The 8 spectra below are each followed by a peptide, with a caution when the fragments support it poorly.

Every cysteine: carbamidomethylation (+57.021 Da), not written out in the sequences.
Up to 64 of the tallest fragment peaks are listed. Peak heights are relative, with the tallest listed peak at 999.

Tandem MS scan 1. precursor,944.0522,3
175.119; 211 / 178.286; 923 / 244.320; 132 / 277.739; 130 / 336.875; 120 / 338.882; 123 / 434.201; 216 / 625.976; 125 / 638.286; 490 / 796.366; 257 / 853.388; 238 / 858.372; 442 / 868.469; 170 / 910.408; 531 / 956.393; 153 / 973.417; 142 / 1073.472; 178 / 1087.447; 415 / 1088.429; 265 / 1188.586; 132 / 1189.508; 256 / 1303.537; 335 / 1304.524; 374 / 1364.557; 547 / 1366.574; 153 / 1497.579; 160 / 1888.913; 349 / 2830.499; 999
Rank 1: R[Methyl]GAYGGGYGGYDDYGGYNDGYGFGSDR (unlikely, 35%)
Peaks accounted for: 1364.557 -> y13; 910.408 -> b10; 638.286 -> y6; 858.372 -> y8; 1087.447 -> y10; 1303.537 -> b13; 1088.429 -> b21-NH3++; 796.366 -> b8; 853.388 -> b9; 434.201 -> y4; 175.119 -> y1; 1073.472 -> b11; 956.393 -> y9-NH3; 973.417 -> y9

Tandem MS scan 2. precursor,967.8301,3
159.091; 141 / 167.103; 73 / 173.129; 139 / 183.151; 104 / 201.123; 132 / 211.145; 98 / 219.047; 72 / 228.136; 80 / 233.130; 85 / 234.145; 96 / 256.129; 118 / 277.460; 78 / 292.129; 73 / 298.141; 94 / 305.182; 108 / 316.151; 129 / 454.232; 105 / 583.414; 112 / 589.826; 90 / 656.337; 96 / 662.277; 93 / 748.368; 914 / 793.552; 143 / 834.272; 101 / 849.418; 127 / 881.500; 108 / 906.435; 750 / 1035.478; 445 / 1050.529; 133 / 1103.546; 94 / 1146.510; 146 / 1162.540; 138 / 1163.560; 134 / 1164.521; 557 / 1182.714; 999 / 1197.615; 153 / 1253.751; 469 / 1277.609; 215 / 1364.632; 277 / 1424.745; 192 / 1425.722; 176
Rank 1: VKPQLDLSIDSLDLSLEEGTPCSVASK (probable, 90%)
Peaks accounted for: 748.368 -> y7; 906.435 -> y9; 1164.521 -> y11; 1035.478 -> y10; 1364.632 -> y13; 1277.609 -> y12; 1424.745 -> b13; 1146.510 -> y11-H2O; 173.129 -> int(LS-CO); 201.123 -> int(LS); 316.151 -> int(DLS); 849.418 -> y8; 256.129 -> int(GTP); 305.182 -> y3; 881.500 -> b8; 454.232 -> int(PQLD); 211.145 -> b2-NH3; 234.145 -> y2; 298.141 -> int(DLS-H2O); 589.826 -> b11-H2O++

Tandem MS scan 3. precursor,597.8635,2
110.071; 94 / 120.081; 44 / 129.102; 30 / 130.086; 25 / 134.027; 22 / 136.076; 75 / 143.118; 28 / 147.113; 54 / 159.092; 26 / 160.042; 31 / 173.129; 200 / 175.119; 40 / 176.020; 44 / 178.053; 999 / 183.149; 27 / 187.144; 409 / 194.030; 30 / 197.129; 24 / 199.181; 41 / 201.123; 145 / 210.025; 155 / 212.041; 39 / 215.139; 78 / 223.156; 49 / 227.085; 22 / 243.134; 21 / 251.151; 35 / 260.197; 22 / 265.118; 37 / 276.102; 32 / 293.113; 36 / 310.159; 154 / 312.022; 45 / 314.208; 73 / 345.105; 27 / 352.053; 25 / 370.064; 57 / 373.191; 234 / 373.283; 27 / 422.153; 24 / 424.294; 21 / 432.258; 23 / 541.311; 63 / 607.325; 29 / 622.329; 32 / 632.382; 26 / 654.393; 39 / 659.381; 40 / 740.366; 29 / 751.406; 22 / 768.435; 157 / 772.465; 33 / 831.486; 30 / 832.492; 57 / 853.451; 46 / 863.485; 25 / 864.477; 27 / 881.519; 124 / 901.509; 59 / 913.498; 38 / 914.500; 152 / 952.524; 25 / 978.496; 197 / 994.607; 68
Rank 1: SLLLNLGSHIK (confident, 99%)
Peaks accounted for: 173.129 -> a2; 768.435 -> y7; 201.123 -> b2; 881.519 -> y8; 110.071 -> imm. H; 314.208 -> b3; 994.607 -> y9; 541.311 -> y5; 147.113 -> y1; 654.393 -> y6; 129.102 -> y1-H2O; 130.086 -> y1-NH3; 432.258 -> y8-H2O++; 260.197 -> y2; 751.406 -> y7-NH3

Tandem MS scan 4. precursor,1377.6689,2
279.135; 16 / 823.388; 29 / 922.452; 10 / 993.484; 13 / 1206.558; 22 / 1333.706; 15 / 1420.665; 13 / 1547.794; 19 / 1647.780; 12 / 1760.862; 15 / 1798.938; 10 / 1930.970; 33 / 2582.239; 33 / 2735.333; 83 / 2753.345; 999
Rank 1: IGHTGMETEHIVDNILAVSEMLSEK as its M+1 isotope (probable, 90%)
Peaks accounted for: 2753.345 -> precursor; 1930.970 -> b18; 823.388 -> y7; 1206.558 -> b11; 1547.794 -> y14; 1760.862 -> b16; 1333.706 -> y12; 1420.665 -> b13; 993.484 -> y9; 1647.780 -> b15; 922.452 -> y8

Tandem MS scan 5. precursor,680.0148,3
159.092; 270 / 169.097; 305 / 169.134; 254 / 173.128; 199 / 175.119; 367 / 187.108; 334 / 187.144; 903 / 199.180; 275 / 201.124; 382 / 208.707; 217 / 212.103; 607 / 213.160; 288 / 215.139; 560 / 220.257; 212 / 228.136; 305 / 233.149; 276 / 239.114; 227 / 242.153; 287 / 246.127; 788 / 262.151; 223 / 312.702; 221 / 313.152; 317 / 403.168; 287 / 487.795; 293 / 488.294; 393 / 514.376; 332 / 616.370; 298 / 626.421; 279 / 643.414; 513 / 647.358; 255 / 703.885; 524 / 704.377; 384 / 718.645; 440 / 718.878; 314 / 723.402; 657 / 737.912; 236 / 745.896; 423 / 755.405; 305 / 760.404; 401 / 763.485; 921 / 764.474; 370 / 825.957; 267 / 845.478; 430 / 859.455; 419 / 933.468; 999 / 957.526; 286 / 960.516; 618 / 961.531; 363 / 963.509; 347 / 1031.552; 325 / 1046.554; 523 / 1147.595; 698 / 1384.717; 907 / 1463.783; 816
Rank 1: CLEIHPQQADAMELLLR as its M+1 isotope (confident, 99%)
Peaks accounted for: 1384.717 -> y12; 246.127 -> a2; 960.516 -> y8; 643.414 -> y5; 845.478 -> y7; 175.119 -> y1; 514.376 -> y4; 1031.552 -> y9; 403.168 -> b3

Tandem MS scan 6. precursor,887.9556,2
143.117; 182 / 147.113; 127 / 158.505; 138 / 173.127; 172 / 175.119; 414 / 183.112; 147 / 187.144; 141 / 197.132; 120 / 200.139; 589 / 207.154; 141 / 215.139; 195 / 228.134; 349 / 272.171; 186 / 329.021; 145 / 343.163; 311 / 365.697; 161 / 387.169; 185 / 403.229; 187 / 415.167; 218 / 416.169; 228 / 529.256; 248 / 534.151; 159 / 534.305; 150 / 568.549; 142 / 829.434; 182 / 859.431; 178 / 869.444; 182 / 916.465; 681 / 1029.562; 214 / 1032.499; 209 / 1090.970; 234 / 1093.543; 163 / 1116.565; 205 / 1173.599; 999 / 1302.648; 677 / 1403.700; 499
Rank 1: LGLSTEGSLSSNWGLPR as its M+1 isotope (probable, 90%)
Peaks accounted for: 1173.599 -> y11; 916.465 -> y8; 1302.648 -> y12; 1403.700 -> y13; 175.119 -> y1; 1029.562 -> y9; 1116.565 -> y10; 272.171 -> y2; 829.434 -> y7; 143.117 -> a2

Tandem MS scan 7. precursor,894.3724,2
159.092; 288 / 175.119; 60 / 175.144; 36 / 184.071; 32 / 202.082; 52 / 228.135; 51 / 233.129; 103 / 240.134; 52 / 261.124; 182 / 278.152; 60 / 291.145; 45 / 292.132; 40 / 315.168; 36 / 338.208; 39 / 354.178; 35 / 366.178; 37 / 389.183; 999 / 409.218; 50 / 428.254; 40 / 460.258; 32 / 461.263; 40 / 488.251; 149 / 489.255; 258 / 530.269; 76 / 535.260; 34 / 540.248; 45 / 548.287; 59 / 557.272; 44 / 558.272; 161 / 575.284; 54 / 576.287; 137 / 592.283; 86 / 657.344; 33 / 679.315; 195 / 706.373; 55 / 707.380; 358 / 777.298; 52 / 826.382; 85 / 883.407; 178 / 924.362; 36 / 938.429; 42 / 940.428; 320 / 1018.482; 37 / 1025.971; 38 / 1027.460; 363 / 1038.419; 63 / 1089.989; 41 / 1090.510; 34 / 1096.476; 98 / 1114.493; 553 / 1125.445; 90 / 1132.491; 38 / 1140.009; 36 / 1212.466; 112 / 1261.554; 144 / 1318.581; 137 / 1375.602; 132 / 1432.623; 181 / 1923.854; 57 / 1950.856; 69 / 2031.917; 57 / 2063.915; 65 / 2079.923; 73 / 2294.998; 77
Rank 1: GSLGGGFSSGGFSGGS[Phospho]FSR (probable, 85%); or GSLGGGFSSGGFSGGSFS[Phospho]R (unlikely, 10%)
Peaks accounted for (top candidate): 1114.493 -> y12-H3PO4; 1027.460 -> y11-H3PO4; 940.428 -> y10-H3PO4; 679.315 -> y7-H3PO4; 1432.623 -> y16-H3PO4; 883.407 -> y9-H3PO4; 558.272 -> b7-H2O; 1261.554 -> y13-H3PO4; 576.287 -> b7; 1318.581 -> y14-H3PO4; 1375.602 -> y15-H3PO4; 1212.466 -> y12; 1125.445 -> y11; 592.283 -> y6-H3PO4; 826.382 -> y8-H3PO4; 1038.419 -> y10; 175.119 -> y1; 548.287 -> a7; 202.082 -> int(SGG); 240.134 -> b3-H2O; 777.298 -> y7; 228.135 -> int(LGG); 409.218 -> y3; 292.132 -> int(GFS); 924.362 -> y8; 315.168 -> b4; 354.178 -> b5-H2O; 535.260 -> y5-H3PO4

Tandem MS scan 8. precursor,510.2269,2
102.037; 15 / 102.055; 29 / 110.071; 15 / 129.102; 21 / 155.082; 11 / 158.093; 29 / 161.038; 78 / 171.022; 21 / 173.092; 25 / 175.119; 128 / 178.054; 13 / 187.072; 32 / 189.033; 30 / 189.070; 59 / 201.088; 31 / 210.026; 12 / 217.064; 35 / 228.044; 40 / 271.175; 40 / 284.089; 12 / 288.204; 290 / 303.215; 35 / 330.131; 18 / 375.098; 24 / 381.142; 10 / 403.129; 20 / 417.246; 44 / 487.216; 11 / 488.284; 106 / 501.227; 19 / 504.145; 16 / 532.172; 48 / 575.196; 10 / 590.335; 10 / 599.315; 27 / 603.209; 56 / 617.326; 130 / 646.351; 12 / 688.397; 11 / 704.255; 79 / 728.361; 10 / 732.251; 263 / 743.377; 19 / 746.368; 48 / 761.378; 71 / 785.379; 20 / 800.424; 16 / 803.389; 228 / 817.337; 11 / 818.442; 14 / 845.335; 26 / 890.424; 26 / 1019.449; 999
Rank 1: M[Oxidation]S[Dehydrated]GEEAEIR (probable, 90%)
Peaks accounted for: 1019.449 -> precursor; 288.204 -> y2; 732.251 -> b7; 803.389 -> y7; 617.326 -> y5; 175.119 -> y1; 488.284 -> y4; 704.255 -> a7; 189.070 -> a2; 603.209 -> b6; 532.172 -> b5; 746.368 -> y6; 417.246 -> y3; 271.175 -> y2-NH3; 217.064 -> b2; 187.072 -> int(GE); 201.088 -> int(EA); 102.055 -> imm. E; 158.093 -> y1-NH3; 599.315 -> y5-H2O; 845.335 -> b8; 173.092 -> int(EA-CO); 785.379 -> y7-H2O; 403.129 -> b4; 501.227 -> precursor-H2O++; 330.131 -> int(EEA); 817.337 -> a8; 728.361 -> y6-H2O

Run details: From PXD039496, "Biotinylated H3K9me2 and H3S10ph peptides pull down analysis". The sample was obtained from Mus musculus. Mouse spermatogonial stem cells were differentiated in vitro for 48 h by co-culture with testicular somatic cells, and lysates were used for pull-down with biotinylated histone H3 peptides. Unmodified H3, H3K9me2 and H3S10ph peptide baits (three replicates each) were compared to identify modification-specific binding proteins. Proteolysis: trypsin. Note that the instrument was Orbitrap Fusion Lumos. Fragment peaks have been charge-reduced to 1+ wherever their charge could be determined.